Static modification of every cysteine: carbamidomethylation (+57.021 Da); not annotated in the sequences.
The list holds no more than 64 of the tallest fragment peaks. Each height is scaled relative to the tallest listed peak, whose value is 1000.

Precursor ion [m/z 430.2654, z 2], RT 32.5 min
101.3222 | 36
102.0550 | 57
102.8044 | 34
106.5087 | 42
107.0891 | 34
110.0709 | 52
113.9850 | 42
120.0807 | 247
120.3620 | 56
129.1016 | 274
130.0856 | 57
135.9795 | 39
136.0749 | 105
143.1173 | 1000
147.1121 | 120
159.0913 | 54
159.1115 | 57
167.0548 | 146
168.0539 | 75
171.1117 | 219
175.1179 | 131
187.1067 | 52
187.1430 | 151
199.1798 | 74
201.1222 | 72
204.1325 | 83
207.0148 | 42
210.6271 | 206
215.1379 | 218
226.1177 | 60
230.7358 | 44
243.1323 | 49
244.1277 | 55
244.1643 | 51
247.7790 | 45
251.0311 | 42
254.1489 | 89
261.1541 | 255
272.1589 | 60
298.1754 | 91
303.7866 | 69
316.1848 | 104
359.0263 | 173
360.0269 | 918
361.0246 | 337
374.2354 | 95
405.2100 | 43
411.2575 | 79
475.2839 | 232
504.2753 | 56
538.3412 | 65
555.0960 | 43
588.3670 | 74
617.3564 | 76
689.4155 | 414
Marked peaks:
- y1, 147.11
- y2, 261.15
- y3, 374.24
- y4, 475.28
- y5, 588.37
- y6, 689.42
- b2, 171.11
- b3, 272.16
- y1-H2O, 129.10
- y1-NH3, 130.09
- y2-NH3, 244.13
- b3-H2O, 254.15
- a2, 143.12
- a3, 244.16
- int(TLT-H2O), 298.18
- int(TLT), 316.18
Peptide call: GITLTINK
Chance of being right: 99%
Mods: none; Formula: C38H70N10O12; Matched intensity: 43%; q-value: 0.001; Source protein: Uncharacterized protein LOC116287856 (LOC116287856, A0A6P8H1Z2); Observed mass: 858.516 Da; Order taken from the database: G1-I2

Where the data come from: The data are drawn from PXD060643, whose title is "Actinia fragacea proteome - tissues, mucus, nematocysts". Material from Actinia fragacea was analysed. Conditions of this sample: extract: SDT buffer protein extract, trypsin digest. Digestion of the proteins employed trypsin. Fragmentation was carried out by HCD, with Q Exactive HF as the instrument.